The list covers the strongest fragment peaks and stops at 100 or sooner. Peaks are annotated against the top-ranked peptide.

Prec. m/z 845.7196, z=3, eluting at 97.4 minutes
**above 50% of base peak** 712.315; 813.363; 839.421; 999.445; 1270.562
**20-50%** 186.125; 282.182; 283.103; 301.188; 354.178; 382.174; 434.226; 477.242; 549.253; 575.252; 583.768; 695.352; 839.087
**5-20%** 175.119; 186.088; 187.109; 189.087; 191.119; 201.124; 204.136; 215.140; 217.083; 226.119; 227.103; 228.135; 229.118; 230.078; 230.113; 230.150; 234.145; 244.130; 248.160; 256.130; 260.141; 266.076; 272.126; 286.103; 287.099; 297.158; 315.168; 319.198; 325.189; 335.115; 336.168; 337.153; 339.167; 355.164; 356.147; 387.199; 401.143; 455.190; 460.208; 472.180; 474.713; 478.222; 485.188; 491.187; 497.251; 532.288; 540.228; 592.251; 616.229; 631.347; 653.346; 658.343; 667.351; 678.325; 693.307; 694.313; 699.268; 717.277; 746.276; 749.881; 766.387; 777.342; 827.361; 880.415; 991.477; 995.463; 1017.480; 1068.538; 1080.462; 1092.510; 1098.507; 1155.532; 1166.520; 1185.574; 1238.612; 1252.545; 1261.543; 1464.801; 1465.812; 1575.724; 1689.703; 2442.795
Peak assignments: [(248.16, "y2"), (319.20, "y3"), (434.23, "y4"), (549.25, "y5"), (712.32, "y6"), (813.36, "y7"), (999.45, "y8"), (1098.51, "y9"), (1155.53, "y10"), (1270.56, "y11"), (532.29, "b4"), (695.35, "b5"), (766.39, "b6"), (995.46, "b8"), (1166.52, "b10"), (583.77, "b10^2+"), (230.15, "y2-18"), (301.19, "y3-18"), (694.31, "y6-18"), (1252.55, "y11-18"), (387.20, "b3-17"), (678.33, "b5-17"), (575.25, "b10-17^2+"), (191.12, "a2"), (186.09, "int(AN)"), (230.08, "int(ND)"), (272.13, "int(GVD)"), (287.10, "int(DNG)"), (401.14, "int(NDNG)"), (477.24, "int(K(cam)QY)")]
Leading candidate: AFK(cam)QYANDNGVDGVWTYDDATK
Posterior probability: 70%
Observed mass: 2534.137 Da

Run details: Protease for the digest: trypsin. The mass spectrometer used was Q Exactive HF, with HCD as the fragmentation method.